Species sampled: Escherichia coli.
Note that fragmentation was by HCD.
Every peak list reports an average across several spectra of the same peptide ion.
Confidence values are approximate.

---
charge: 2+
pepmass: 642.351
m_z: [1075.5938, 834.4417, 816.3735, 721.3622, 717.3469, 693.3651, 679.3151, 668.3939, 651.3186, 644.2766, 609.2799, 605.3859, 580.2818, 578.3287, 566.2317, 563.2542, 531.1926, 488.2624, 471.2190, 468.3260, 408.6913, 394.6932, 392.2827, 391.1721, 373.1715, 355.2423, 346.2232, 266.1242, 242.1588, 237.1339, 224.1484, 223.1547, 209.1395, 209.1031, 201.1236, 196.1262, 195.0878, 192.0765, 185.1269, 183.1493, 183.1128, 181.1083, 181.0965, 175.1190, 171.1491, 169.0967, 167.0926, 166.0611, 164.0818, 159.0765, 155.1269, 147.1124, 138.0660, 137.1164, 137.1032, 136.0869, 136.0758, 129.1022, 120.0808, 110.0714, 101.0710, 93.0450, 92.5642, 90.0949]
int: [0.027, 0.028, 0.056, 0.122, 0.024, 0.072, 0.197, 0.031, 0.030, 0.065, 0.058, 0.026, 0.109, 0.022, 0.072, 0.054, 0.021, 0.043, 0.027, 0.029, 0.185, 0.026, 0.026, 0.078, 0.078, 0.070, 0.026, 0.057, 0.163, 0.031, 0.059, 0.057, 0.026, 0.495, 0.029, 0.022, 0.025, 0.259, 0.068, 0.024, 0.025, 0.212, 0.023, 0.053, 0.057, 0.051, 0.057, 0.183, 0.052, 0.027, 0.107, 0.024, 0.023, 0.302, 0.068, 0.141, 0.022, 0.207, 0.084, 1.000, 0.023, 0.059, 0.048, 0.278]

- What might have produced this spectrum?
  1. AHGGENIHIISK[Label:13C(6)15N(2)] | 0.99

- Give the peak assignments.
  110.07 is H immonium, 137.12 is y(1)-H2O, 155.13 is y(1), 167.09 is internal HG-CO, 181.11 is a(2), 183.11 is internal IS-H2O, 195.09 is internal HG, 201.12 is internal IS, 209.10 is b(2), 224.15 is y(2)-H2O, 242.16 is y(2), 266.12 is b(3), 355.24 is y(3), 408.69 is b(8)^2+, 468.33 is y(4), 566.23 is b(6), 605.39 is y(5), 651.32 is a(7), 679.32 is b(7), 816.37 is b(8), 1075.59 is y(10)

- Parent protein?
  Pyruvate kinase I (pykF, P0AD61), residues 209 to 220.

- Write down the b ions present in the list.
  b2, b3, b6, b7 and b8.

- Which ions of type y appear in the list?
  y1, y2, y3, y4, y5 and y10.

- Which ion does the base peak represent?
  Ion H immonium is the peak at m/z 110.0714: the immonium ion of histidine.